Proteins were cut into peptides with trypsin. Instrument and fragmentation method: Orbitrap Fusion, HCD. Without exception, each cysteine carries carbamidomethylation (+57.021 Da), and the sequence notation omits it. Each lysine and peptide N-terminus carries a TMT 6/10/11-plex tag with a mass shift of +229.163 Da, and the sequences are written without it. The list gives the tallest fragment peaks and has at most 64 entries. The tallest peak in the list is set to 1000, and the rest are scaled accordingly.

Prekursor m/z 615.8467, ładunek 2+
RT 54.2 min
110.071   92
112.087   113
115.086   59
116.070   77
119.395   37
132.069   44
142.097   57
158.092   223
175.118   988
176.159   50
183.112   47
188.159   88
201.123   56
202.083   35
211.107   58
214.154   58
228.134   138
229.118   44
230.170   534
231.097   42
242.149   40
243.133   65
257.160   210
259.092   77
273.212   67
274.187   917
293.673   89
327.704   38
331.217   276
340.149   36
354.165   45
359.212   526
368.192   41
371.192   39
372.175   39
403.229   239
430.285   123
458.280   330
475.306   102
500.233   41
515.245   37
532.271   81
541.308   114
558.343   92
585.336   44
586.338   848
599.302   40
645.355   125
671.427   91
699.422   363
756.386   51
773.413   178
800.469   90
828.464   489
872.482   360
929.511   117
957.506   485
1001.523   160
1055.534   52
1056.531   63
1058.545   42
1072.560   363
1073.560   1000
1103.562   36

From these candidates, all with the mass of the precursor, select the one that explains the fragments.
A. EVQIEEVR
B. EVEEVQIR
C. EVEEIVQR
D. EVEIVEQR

EVQIEEVR, choice A.

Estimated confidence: near certain
Annotation:
- y1+, 175.118
- y2+, 274.187
- y3+, 403.229
- y4+, 532.271
- y5+, 645.355
- y6+, 773.413
- y7+, 872.482
- b1+, 359.212
- b2+, 458.280
- b3+, 586.338
- b4+, 699.422
- b5+, 828.464
- b6+, 957.506
- y1-NH3+, 158.092
- y2-NH3+, 257.160
- y4-NH3+, 515.245
- y6-NH3+, 756.386
- a1+, 331.217
- a2+, 430.285
- a3+, 558.343
- a4+, 671.427
- a5+, 800.469
- a6+, 929.511
- int EV-CO, 201.123
- int EV-H2O, 211.107
- int QI-CO, 214.154
- int VQ, 228.134
- int EV, 229.118
- int EE-CO, 231.097
- int QI, 242.149
- int IE, 243.133
- int EE, 259.092
- int IEE-H2O, 354.165
- int QIE, 371.192
- int IEE, 372.175
- int QIEE, 500.233
- imm. R-NH3, 112.087
- whole tag, 230.170